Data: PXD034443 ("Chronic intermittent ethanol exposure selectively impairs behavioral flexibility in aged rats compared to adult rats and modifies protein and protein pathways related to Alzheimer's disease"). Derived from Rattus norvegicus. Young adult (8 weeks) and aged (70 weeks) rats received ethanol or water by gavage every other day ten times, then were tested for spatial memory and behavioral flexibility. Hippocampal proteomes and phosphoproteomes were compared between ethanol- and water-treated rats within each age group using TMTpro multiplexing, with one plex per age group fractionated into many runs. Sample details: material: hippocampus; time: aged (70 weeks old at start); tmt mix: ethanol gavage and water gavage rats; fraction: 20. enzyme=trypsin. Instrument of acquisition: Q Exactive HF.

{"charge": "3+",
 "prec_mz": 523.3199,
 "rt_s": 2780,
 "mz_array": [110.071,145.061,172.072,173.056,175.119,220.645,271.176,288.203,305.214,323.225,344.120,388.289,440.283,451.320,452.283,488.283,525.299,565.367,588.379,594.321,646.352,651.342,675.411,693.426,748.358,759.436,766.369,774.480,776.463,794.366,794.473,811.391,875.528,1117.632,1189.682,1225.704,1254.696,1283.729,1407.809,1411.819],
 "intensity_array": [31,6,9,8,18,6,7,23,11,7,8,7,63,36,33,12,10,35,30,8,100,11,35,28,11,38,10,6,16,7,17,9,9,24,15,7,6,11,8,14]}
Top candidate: [+304.2071]-FIQTVSHK[+304.2071] - 99%
Mods: a TMTpro tag on the N-terminus and a TMTpro tag on K8
Mass error: -0.0 ppm
Intensity explained: 42%
Bonds covered: 7 of 7
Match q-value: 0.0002
Order not shown by the fragments: none
Peak labels: 451.320: y1 +K[+304.2071] | 588.379: y2 +H | 675.411: y3 +S | 774.480: y4 +V | 875.528: y5 +T | 452.283: b1 +[+304.2071]-F | 565.367: b2 +I | 693.426: b3 +Q | 794.473: b4 +T | 1117.632: b7 +VSH | 776.463: b4-H2O | 110.071: imm H | 305.214: whole tag